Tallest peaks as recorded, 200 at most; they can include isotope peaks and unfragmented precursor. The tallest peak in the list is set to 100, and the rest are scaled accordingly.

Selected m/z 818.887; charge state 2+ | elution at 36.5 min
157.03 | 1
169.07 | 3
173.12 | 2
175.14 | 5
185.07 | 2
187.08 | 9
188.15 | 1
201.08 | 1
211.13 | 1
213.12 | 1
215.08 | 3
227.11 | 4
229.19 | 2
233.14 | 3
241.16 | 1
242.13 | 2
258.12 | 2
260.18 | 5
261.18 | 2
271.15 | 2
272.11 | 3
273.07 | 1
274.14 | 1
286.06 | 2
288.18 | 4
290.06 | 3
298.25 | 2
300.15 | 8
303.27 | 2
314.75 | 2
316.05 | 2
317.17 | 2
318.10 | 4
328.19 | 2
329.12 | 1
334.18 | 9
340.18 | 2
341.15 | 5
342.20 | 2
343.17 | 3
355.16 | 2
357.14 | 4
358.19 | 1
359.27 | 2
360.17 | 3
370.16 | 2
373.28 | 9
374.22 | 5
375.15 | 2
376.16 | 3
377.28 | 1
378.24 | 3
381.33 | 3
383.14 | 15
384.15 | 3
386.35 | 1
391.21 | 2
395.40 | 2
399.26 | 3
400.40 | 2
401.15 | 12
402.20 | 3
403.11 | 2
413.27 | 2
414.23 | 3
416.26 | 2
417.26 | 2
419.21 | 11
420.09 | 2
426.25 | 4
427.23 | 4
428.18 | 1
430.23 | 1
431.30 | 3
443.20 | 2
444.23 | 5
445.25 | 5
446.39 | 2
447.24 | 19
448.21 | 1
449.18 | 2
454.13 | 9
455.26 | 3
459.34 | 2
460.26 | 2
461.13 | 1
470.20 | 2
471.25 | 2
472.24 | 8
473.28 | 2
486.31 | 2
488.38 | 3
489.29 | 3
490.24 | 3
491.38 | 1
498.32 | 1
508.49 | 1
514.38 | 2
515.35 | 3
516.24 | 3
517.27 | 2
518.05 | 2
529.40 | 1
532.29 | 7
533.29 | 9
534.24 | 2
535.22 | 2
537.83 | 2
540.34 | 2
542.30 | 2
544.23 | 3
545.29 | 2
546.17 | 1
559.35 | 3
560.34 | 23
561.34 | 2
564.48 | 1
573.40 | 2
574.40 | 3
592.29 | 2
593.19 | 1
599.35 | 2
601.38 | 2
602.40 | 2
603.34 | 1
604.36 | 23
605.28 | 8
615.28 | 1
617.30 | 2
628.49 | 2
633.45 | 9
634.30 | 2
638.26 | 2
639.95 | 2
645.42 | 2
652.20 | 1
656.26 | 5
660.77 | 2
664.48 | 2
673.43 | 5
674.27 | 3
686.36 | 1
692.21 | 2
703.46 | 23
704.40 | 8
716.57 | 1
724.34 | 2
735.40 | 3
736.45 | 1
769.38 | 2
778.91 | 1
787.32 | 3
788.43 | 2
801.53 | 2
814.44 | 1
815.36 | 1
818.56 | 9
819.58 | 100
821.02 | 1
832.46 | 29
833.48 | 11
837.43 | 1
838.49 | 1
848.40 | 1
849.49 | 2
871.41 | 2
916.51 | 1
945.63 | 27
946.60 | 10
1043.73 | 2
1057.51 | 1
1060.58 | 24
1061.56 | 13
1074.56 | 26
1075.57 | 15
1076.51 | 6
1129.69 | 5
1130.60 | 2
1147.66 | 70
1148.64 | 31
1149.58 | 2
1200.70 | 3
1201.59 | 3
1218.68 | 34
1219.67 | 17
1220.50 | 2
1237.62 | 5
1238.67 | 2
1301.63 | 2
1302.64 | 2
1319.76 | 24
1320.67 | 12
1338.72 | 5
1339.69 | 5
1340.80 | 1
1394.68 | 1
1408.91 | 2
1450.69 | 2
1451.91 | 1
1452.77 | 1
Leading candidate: EGMTASDLEVANMIR, probability 99%
Chemical formula: C66H113N19O25S2
Share of listed intensity explained: 44%
Bonds covered: 12 of 14
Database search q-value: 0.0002
Labelled peaks:
1147.66 → y10
1218.68 → y11
1148.64 → y10 M+1
832.46 → y7
945.63 → y8
1060.58 → y9
1319.76 → y12
703.46 → y6
604.36 → y5
1219.67 → y11 M+1
1061.56 → y9 M+1
1320.67 → y12 M+1
401.15 → b4-H2O
833.48 → y7 M+1
419.21 → b4 or y3
946.60 → y8 M+1
533.29 → y4
187.08 → b2
300.15 → b3-H2O
704.40 → y6 M+1
472.24 → b5-H2O
605.28 → y5 M+1
175.14 → y1
288.18 → y2
318.10 → b3
559.35 → b6-H2O
402.20 → b4-H2O M+1
515.35 → y4-H2O
169.07 → b2-H2O
692.21 → b7
534.24 → y4 M+1
391.21 → a4
473.28 → b5-H2O M+1
1450.69 → y13
916.51 → b9-H2O
814.44 → y7-H2O

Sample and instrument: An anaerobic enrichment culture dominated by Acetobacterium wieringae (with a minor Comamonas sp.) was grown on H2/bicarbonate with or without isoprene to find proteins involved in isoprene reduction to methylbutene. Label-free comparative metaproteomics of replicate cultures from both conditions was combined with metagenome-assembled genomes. Conditions of this sample: organism: enrichment culture (Acetobacterium wieringae and Comamonas sp.); material: cells; medium: H2/bicarbonate minimal medium; treatment: no isoprene; time: 10 days. The sample was digested using trypsin. Measured on Orbitrap Fusion Lumos (HCD). Expect fragment mass errors of up to 0.5 m/z.